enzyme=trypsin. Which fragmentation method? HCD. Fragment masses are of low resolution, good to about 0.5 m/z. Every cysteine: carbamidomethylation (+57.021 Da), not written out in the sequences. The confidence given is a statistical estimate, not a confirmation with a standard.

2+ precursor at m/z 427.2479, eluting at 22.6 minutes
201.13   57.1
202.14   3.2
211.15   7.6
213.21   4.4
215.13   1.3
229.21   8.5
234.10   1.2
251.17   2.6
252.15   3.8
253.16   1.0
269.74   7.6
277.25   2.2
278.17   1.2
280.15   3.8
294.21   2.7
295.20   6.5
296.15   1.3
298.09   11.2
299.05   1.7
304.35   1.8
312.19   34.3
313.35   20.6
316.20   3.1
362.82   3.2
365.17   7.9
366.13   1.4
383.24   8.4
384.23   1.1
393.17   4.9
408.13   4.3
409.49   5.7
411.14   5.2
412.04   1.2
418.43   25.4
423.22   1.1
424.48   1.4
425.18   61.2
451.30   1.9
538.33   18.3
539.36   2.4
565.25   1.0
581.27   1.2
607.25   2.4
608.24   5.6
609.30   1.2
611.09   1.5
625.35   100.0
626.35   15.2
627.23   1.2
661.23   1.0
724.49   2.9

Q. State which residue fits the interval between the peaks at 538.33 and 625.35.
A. With a residue mass of 87.03, serine (S) matches the gap of 87.02.

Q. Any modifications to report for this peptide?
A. Nope.

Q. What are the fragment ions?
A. 201.13 = a2, 211.15 = b2-H2O, 229.21 = b2, 269.74 = y4 2+, 294.21 = y2-H2O, 295.20 = y2-NH3, 298.09 = b3-H2O, 312.19 = y2, 316.20 = b3, 362.82 = y6 2+, 408.13 = y3-NH3, 411.14 = b4-H2O, 412.04 = b4-H2O 13C, 418.43 = precursor-H2O 2+, 425.18 = y3, 538.33 = y4, 539.36 = y4 13C, 608.24 = y5-NH3, 609.30 = y5-NH3 13C, 625.35 = y5, 626.35 = y5 13C, 724.49 = y6

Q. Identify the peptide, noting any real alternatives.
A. EVSIIHR [99%]

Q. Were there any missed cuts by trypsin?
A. None.

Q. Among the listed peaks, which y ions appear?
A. y2, y3, y4, y5 and y6.

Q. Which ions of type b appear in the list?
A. b2 and b3.

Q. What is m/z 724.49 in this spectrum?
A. That's y6 at m/z 724.49, in other words the last 6 residues (VSIIHR), charge 1+.